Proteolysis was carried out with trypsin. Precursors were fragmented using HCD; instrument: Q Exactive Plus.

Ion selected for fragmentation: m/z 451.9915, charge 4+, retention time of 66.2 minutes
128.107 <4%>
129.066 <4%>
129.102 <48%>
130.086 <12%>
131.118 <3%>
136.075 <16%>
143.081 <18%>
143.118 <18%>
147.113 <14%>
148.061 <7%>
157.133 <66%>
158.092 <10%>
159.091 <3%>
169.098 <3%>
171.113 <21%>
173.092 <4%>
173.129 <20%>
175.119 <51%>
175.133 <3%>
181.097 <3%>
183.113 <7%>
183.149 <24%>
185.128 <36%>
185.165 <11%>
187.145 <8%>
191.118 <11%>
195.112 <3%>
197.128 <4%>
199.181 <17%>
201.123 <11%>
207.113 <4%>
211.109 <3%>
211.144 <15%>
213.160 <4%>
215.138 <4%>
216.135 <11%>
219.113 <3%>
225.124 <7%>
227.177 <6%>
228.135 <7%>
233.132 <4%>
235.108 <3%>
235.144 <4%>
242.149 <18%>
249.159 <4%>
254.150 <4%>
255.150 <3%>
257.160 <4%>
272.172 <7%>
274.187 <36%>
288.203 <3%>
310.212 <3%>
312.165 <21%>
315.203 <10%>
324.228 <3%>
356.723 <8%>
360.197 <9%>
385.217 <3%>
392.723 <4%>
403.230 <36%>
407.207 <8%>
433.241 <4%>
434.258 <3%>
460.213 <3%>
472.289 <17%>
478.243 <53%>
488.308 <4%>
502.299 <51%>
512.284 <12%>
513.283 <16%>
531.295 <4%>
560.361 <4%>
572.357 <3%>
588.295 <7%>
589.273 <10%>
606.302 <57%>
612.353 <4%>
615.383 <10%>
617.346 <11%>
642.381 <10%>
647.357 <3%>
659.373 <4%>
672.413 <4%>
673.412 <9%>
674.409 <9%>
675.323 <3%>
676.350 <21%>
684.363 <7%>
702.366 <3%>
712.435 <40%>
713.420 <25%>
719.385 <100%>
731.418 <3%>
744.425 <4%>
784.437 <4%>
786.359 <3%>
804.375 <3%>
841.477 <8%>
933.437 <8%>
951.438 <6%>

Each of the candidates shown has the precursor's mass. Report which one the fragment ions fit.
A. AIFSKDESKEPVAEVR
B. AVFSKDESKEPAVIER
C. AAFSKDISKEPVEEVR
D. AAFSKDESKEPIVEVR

Selected: D, AAFSKDESKEPIVEVR.

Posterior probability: 99%
Fragment matches: 175.119 y1, 502.299 y4, 712.435 y6, 274.187 y2, 403.230 y3, 143.081 b2, 158.092 y1-NH3, 615.383 y5, 841.477 y7, 356.723 y6++, 257.160 y2-NH3, 310.212 int PIV, 385.217 y3-H2O